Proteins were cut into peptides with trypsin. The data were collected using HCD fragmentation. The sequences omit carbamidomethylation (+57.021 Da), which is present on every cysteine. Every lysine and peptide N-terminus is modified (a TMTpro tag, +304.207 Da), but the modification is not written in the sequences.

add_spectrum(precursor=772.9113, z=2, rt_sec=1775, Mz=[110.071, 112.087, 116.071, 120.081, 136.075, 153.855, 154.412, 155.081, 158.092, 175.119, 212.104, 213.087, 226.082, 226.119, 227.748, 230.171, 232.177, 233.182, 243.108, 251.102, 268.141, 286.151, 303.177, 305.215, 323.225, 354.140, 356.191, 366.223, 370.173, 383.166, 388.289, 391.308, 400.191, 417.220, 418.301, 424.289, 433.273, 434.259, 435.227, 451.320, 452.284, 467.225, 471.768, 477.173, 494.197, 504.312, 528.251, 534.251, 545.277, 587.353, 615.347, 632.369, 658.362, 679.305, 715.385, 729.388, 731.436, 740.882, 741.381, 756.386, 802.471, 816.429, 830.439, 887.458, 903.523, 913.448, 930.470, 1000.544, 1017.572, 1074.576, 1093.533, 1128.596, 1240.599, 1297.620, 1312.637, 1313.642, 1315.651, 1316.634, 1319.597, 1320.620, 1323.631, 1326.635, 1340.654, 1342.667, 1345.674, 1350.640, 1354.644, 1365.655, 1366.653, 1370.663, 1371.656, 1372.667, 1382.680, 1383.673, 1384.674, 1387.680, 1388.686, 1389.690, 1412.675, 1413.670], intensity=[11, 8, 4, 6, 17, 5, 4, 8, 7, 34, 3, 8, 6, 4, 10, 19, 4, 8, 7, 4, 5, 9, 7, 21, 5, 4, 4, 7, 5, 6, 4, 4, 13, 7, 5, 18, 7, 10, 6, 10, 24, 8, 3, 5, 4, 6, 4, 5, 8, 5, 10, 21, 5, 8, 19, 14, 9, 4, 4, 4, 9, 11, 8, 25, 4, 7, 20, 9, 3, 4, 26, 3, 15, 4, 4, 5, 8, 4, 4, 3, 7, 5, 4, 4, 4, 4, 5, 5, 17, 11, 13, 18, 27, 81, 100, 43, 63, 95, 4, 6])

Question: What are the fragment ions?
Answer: 175.12 (y1 +R); 303.18 (y2 +Q); 417.22 (y3 +N); 545.28 (y4 +Q); 658.36 (y5 +L); 715.39 (y6 +G); 816.43 (y7 +T); 930.47 (y8 +N); 1093.53 (y9 +Y); 452.28 (b1 +F); 615.35 (b2 +Y); 729.39 (b3 +N); 830.44 (b4 +T); 887.46 (b5 +G); 1000.54 (b6 +L); 1128.60 (b7 +Q); 158.09 (y1-NH3); 286.15 (y2-NH3); 400.19 (y3-NH3); 528.25 (y4-NH3); 913.45 (y8-NH3); 424.29 (a1); 587.35 (a2); 356.19 (int(LQN)); 112.09 (Imm-R-NH3); 120.08 (Imm-F); 136.08 (Imm-Y); 305.22 (tag ion)

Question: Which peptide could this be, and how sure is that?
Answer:
1. FYNTGLQNQR	almost certain

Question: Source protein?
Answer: Prolyl endopeptidase (PREP, P48147), residues 89 to 98.

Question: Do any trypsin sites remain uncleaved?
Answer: None were missed.

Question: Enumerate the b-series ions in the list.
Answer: b1, b2, b3, b4, b5, b6 and b7.

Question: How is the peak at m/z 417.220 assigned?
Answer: Ion: y3. m/z: 417.220. Corresponds to the last 3 residues (NQR), charge 1+.